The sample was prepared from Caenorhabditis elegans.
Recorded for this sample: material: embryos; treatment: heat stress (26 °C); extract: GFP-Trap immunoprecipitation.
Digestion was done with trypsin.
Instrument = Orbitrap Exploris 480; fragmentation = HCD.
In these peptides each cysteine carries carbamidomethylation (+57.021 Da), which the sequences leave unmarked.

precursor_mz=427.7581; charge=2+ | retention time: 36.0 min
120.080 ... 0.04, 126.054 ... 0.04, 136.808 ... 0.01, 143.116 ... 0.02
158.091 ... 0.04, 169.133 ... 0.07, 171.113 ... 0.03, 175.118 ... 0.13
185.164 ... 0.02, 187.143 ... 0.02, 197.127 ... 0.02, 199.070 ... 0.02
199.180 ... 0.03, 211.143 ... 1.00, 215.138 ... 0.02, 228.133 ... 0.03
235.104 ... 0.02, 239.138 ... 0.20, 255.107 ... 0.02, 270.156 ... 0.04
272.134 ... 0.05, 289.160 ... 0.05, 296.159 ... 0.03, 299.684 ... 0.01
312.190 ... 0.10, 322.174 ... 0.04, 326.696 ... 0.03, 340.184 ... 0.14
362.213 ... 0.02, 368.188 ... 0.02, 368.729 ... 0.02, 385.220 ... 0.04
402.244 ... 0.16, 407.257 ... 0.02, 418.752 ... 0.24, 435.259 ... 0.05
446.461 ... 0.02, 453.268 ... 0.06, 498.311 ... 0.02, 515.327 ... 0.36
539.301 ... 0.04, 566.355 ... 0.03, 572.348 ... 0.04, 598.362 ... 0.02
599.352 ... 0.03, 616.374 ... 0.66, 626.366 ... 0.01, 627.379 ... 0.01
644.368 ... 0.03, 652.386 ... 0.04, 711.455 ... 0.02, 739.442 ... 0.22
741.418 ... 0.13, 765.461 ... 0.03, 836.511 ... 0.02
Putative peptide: IPELLNR (0.70)
Fragment matches: 158.09 is y(1)-NH3, 175.12 is y(1), 211.14 is b(2), 228.13 is int. LN, 272.13 is y(2)-NH3, 289.16 is y(2), 312.19 is a(3), 322.17 is b(3)-H2O, 340.18 is b(3), 362.21 is y(6)-H2O 2+, 385.22 is y(3)-NH3, 402.24 is y(3), 418.75 is parent-H2O 2+, 435.26 is b(4)-H2O, 453.27 is b(4), 515.33 is y(4), 566.36 is b(5), 644.37 is y(5), 741.42 is y(6)